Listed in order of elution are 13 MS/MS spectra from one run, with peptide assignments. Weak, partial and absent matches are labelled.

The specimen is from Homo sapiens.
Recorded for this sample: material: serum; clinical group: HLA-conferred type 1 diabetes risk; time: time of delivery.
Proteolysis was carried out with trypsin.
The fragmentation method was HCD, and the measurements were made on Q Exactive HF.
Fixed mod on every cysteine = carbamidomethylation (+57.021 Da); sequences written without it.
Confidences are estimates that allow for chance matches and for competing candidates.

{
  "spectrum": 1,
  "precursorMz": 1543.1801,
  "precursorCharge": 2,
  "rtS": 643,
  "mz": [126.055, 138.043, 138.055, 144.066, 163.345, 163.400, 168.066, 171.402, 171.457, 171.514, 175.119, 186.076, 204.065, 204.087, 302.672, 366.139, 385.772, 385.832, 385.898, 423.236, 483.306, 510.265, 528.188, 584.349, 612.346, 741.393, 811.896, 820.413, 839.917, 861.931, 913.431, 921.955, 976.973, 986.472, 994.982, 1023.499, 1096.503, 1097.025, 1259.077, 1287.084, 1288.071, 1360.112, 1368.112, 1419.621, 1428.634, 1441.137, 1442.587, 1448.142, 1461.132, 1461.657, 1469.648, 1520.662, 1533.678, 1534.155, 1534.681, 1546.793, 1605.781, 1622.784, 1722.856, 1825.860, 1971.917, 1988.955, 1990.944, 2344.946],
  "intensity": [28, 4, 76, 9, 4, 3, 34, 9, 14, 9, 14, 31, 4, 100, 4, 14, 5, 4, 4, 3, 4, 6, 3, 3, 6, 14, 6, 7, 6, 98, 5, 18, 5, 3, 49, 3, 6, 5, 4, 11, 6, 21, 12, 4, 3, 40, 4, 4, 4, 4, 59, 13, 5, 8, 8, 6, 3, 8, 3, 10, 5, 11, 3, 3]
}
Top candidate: TKPREEQFN(HexNAc4Hex3Fuc1)STFR picked at isotope +1 (confidence 90%)
Ion assignments:
175.119: y1
423.236: y3
510.265: y4
483.306: b4
612.346: b5
741.393: b6
584.349: a5
138.055: ox HexNAc fragment
144.066: ox HexNAc fragment
168.066: ox HexNAc-2H2O
186.076: ox HexNAc-H2O
204.087: ox HexNAc
366.139: ox HexHexNAc
528.188: ox Hex2HexNAc
820.413: Y0++
921.955: Y1++
994.982: Y1+Fuc++
1023.499: Y2++
1988.955: Y1+Fuc

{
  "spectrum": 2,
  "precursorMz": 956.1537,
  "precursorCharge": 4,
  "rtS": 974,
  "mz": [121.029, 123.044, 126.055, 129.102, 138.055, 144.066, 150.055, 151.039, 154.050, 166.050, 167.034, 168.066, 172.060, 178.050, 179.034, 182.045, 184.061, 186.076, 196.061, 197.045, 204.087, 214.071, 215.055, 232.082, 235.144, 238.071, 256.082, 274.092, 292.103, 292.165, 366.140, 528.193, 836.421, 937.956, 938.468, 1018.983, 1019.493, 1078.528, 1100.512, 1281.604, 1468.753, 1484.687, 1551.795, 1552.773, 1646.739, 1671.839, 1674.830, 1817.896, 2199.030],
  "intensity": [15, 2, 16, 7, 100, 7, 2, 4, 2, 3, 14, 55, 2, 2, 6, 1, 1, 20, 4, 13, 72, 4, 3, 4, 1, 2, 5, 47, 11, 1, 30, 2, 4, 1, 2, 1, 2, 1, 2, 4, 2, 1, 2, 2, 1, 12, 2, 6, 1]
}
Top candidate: no confident match

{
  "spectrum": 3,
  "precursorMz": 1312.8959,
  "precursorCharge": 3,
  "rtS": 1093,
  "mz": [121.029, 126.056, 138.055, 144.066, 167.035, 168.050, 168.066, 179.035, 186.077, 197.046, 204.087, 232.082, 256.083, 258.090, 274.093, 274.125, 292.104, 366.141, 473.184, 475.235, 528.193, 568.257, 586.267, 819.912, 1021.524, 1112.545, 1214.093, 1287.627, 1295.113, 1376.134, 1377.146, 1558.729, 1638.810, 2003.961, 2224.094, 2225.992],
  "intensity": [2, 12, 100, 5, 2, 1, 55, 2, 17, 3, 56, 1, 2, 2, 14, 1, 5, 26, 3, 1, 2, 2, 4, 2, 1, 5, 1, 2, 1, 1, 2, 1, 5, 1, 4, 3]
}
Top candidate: no reliable match

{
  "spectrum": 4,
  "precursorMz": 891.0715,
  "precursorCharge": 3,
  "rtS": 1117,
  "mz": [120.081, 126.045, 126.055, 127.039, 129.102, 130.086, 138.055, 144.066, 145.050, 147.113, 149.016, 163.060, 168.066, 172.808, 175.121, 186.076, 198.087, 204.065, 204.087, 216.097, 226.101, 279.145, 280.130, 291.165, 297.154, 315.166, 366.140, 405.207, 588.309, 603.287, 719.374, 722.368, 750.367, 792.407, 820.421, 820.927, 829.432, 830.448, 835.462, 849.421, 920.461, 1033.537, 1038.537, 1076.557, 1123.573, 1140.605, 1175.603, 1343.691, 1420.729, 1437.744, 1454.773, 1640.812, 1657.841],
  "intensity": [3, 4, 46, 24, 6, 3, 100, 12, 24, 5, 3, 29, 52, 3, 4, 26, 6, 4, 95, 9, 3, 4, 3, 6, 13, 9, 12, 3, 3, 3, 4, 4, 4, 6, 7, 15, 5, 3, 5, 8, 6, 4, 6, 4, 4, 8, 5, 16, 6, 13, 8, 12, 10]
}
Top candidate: QSVPAHFVALN(HexNAc2Hex5)GSK (confidence 90%)
Ion assignments:
147.113: y1
291.165: y3
405.207: y4
835.462: y8
1140.605: y11
216.097: b2
315.166: b3
129.102: y1-H2O
130.086: y1-NH3
1123.573: y11-NH3
198.087: b2-H2O
297.154: b3-H2O
603.287: b6-NH3
750.367: b7-NH3
849.421: b8-NH3
920.461: b9-NH3
1033.537: b10-NH3
138.055: ox HexNAc fragment
144.066: ox HexNAc fragment
168.066: ox HexNAc-2H2O
186.076: ox HexNAc-H2O
204.087: ox HexNAc
366.140: ox HexHexNAc
829.432: Y1++
1454.773: Y0
1657.841: Y1
120.081: immonium F

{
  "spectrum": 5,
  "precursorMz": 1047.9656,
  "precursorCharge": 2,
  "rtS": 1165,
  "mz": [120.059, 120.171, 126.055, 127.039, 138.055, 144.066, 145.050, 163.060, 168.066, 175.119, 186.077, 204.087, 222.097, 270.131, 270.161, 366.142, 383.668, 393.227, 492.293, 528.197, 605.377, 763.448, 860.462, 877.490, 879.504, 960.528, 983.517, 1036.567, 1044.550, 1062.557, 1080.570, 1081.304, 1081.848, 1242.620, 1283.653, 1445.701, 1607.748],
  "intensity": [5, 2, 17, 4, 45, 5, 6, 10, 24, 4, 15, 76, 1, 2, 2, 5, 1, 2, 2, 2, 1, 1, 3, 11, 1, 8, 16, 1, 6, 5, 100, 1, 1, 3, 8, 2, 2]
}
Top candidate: N(HexNAc2Hex5)GTLVAFR picked at isotope +1 (confidence 90%)
Ion assignments:
175.119: y1
393.227: y3
492.293: y4
605.377: y5
763.448: y7
138.055: ox HexNAc fragment
144.066: ox HexNAc fragment
168.066: ox HexNAc-2H2O
186.077: ox HexNAc-H2O
204.087: ox HexNAc
366.142: ox HexHexNAc
528.197: ox Hex2HexNAc
877.490: Y0
1080.570: Y1
1283.653: Y2
1445.701: Y3
1607.748: Y4

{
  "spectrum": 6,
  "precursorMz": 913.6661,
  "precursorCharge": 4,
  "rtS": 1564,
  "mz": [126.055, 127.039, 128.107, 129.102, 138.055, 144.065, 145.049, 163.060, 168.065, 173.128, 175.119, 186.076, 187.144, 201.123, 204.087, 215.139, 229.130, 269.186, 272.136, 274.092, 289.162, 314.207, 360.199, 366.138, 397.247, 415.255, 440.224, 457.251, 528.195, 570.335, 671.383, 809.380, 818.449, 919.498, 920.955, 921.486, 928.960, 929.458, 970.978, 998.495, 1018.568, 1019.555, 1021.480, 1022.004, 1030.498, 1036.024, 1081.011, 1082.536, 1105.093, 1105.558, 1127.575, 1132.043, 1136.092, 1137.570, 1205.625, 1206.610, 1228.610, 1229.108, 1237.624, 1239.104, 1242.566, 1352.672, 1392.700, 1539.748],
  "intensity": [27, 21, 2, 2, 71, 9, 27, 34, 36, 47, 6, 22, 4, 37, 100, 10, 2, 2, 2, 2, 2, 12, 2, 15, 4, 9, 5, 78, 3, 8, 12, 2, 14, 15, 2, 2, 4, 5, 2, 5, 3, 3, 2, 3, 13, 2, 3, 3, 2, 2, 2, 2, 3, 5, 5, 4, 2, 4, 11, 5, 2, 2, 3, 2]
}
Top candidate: TVLTPATNHM(ox)GN(HexNAc2Hex6)VTFTIPANR picked at isotope +2 (confidence 90%)
Ion assignments:
175.119: y1
289.162: y2
360.199: y3
457.251: y4
229.130: y4++
570.335: y5
671.383: y6
818.449: y7
919.498: y8
1018.568: y9
928.960: y17++
1036.024: y19++
201.123: b2
314.207: b3
415.255: b4
1082.536: b10
1352.672: b13
272.136: y2-NH3
440.224: y4-NH3
397.247: b4-H2O
173.128: a2
138.055: ox HexNAc fragment
144.065: ox HexNAc fragment
168.065: ox HexNAc-2H2O
186.076: ox HexNAc-H2O
204.087: ox HexNAc
366.138: ox HexHexNAc
528.195: ox Hex2HexNAc
1136.092: Y0++
1237.624: Y1++
187.144: internal-LT-CO
215.139: internal-LT
929.458: y17++ isotope

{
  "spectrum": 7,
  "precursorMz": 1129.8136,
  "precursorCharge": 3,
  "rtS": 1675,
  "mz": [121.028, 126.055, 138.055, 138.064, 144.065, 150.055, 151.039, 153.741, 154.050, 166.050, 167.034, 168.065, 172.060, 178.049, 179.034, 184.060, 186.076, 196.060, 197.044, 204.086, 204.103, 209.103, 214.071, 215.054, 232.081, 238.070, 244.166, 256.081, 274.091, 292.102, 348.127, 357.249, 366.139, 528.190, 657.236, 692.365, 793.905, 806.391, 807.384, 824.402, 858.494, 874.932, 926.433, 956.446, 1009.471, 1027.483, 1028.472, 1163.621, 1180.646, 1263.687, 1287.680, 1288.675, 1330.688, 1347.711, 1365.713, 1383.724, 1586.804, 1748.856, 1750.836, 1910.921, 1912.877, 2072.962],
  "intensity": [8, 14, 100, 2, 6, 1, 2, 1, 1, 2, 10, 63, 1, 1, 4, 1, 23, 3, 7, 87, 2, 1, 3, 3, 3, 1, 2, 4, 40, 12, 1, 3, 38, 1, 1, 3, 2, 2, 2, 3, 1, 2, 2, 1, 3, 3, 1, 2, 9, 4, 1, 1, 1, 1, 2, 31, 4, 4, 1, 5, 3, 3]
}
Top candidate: HAN(HexNAc4Hex5NeuAc2)WTLTPLK picked at isotope +2 (confidence 90%)
Ion assignments:
357.249: y3
858.494: y7
209.103: b2
824.402: b7
806.391: b7-H2O
807.384: b7-NH3
138.055: ox HexNAc fragment
144.065: ox HexNAc fragment
168.065: ox HexNAc-2H2O
186.076: ox HexNAc-H2O
204.086: ox HexNAc
274.091: ox NeuAc-H2O
292.102: ox NeuAc
366.139: ox HexHexNAc
528.190: ox Hex2HexNAc
657.236: ox HexHexNAcNeuAc
692.365: Y1++
793.905: Y2++
874.932: Y3++
1180.646: Y0
1383.724: Y1
1586.804: Y2
1748.856: Y3
1910.921: Y4
2072.962: Y5

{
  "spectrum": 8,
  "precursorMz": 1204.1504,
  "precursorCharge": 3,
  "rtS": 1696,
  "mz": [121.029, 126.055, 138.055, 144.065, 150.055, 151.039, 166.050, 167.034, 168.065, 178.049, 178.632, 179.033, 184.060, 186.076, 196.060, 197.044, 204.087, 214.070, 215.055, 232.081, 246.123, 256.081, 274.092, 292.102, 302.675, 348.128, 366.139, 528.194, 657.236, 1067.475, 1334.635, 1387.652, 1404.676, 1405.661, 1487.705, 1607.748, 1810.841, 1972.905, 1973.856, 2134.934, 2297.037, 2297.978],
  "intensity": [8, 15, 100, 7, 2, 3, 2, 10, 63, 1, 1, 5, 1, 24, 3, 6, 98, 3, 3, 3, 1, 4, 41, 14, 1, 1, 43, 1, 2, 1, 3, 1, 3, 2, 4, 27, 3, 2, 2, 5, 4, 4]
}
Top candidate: unidentified

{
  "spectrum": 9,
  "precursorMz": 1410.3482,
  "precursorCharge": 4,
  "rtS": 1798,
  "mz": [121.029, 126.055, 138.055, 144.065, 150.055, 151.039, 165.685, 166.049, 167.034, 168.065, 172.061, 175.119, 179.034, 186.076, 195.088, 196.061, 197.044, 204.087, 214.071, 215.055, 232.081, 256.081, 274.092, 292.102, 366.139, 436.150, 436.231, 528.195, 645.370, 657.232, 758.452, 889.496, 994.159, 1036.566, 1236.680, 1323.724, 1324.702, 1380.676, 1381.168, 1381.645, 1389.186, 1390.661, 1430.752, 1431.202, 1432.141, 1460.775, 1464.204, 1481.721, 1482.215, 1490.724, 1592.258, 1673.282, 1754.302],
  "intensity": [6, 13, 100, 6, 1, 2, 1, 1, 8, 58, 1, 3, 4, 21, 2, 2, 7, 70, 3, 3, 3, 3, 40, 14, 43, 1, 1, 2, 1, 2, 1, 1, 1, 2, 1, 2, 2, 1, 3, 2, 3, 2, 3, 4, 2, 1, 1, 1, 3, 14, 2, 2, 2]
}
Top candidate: HGIQYFNN(HexNAc5Hex6NeuAc3)NTQHSSLFMLNEVKR (confidence 90%)
Ion assignments:
175.119: y1
645.370: y5
758.452: y6
889.496: y7
1036.566: y8
1236.680: y10
1323.724: y11
1460.775: y12
195.088: b2
436.231: b4
138.055: ox HexNAc fragment
144.065: ox HexNAc fragment
168.065: ox HexNAc-2H2O
186.076: ox HexNAc-H2O
204.087: ox HexNAc
274.092: ox NeuAc-H2O
292.102: ox NeuAc
366.139: ox HexHexNAc
528.195: ox Hex2HexNAc
657.232: ox HexHexNAcNeuAc
994.159: Y1+++
1389.186: Y0++
1490.724: Y1++
1592.258: Y2++
1673.282: Y3++

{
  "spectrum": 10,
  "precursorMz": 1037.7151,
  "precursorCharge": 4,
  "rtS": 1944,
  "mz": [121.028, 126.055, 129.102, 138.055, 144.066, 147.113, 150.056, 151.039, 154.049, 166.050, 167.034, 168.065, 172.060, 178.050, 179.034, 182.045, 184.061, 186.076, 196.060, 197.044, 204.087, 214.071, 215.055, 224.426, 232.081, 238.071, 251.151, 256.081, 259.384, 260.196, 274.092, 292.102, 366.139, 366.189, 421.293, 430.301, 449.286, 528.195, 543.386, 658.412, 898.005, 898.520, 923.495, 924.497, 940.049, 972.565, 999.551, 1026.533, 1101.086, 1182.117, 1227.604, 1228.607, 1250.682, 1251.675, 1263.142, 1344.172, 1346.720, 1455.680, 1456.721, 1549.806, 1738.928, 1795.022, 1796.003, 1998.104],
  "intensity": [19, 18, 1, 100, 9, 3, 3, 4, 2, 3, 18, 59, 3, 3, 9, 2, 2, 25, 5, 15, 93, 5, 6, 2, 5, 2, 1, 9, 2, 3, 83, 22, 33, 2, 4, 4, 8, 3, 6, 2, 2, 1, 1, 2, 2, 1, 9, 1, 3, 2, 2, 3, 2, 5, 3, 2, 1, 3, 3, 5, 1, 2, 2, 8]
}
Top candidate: VVLHPNYSQVDIGLIK with an N-glycan of about 2353 Da, composition not settled (confidence 90%)
Ion assignments:
147.113: y1
260.196: y2
430.301: y4
543.386: y5
658.412: y6
972.565: y9
1346.720: y12
449.286: b4
129.102: y1-H2O
421.293: a4
138.055: ox HexNAc fragment
144.066: ox HexNAc fragment
168.065: ox HexNAc-2H2O
186.076: ox HexNAc-H2O
204.087: ox HexNAc
366.139: ox HexHexNAc
528.195: ox Hex2HexNAc
898.005: Y0++
999.551: Y1++
1101.086: Y2++
1182.117: Y3++
1263.142: Y4++
1344.172: Y5++
1795.022: Y0
1998.104: Y1
251.151: internal-LH

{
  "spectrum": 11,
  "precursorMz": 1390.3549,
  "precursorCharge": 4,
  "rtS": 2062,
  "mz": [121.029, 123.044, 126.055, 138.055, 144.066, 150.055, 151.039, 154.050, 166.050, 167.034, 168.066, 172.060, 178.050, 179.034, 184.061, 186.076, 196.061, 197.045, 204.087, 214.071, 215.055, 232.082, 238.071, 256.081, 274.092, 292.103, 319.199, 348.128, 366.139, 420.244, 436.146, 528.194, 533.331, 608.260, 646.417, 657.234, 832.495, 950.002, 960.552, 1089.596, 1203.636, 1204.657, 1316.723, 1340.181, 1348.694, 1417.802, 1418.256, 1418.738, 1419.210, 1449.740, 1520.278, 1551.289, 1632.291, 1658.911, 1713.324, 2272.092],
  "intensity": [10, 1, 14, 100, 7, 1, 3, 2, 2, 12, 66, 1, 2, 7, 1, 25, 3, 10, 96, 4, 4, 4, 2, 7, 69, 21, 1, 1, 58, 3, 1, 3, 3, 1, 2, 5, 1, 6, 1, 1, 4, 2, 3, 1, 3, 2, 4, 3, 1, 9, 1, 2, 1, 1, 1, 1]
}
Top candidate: M(ox)VSHHN(HexNAc5Hex6NeuAc3)LTTGATLINEQWLLTTAK picked at isotope +2 (confidence 90%)
Ion assignments:
319.199: y3
420.244: y4
533.331: y5
646.417: y6
832.495: y7
960.552: y8
1089.596: y9
1203.636: y10
1316.723: y11
1658.911: y15
608.260: b5
138.055: ox HexNAc fragment
144.066: ox HexNAc fragment
168.066: ox HexNAc-2H2O
186.076: ox HexNAc-H2O
204.087: ox HexNAc
274.092: ox NeuAc-H2O
292.103: ox NeuAc
366.139: ox HexHexNAc
528.194: ox Hex2HexNAc
657.234: ox HexHexNAcNeuAc
1449.740: Y1++
1551.289: Y2++
1632.291: Y3++
1713.324: Y4++

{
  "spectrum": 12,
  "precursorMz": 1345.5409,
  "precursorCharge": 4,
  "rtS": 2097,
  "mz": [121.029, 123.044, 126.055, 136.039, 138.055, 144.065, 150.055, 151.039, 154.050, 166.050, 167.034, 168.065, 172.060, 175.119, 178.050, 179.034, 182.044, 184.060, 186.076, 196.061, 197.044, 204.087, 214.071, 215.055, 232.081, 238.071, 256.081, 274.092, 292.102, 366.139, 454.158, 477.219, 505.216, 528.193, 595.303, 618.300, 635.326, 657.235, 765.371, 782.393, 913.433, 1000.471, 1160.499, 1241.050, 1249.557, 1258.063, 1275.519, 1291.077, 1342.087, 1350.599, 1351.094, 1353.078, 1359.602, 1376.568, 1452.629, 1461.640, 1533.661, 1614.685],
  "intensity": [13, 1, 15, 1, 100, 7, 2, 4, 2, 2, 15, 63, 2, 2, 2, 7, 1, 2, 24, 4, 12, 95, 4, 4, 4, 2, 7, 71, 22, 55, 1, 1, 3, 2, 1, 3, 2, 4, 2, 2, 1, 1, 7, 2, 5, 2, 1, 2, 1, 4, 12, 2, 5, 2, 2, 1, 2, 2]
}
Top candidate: QQQHLFGSNVTDCSGNFCLFR carrying about 2864 Da of N-glycan of unsettled composition (confidence 90%)
Ion assignments:
175.119: y1
595.303: y4
913.433: y7
1000.471: y8
1160.499: y9
1275.519: y10
1376.568: y11
635.326: b5
782.393: b6
505.216: b4-NH3
618.300: b5-NH3
765.371: b6-NH3
138.055: ox HexNAc fragment
144.065: ox HexNAc fragment
168.065: ox HexNAc-2H2O
186.076: ox HexNAc-H2O
204.087: ox HexNAc
366.139: ox HexHexNAc
528.193: ox Hex2HexNAc
1258.063: Y0++
1359.602: Y1++

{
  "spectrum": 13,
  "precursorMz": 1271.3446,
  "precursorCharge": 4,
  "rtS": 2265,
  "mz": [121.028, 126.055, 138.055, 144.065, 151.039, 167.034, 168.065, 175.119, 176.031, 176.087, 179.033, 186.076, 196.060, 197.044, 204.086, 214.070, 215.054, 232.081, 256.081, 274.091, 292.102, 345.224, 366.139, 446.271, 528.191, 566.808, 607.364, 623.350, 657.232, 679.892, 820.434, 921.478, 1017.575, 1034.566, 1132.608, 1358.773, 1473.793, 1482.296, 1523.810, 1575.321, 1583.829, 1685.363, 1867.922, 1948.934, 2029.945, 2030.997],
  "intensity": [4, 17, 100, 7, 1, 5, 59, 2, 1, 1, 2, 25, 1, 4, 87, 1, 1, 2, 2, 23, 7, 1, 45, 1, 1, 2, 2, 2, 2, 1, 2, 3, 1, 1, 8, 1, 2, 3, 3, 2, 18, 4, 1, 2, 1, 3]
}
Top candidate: LSLHRPALEDLLLGSEAN(HexNAc5Hex5NeuAc1)LTCTLTGLR picked at isotope +2 (confidence 90%)
Ion assignments:
175.119: y1
345.224: y3
446.271: y4
820.434: y7
921.478: y8
1034.566: y9
607.364: b5
1017.575: b9
1132.608: b10
566.808: b10++
623.350: b11++
1358.773: b12
679.892: b12++
138.055: ox HexNAc fragment
144.065: ox HexNAc fragment
168.065: ox HexNAc-2H2O
186.076: ox HexNAc-H2O
204.086: ox HexNAc
274.091: ox NeuAc-H2O
292.102: ox NeuAc
366.139: ox HexHexNAc
528.191: ox Hex2HexNAc
657.232: ox HexHexNAcNeuAc
1482.296: Y0++
1583.829: Y1++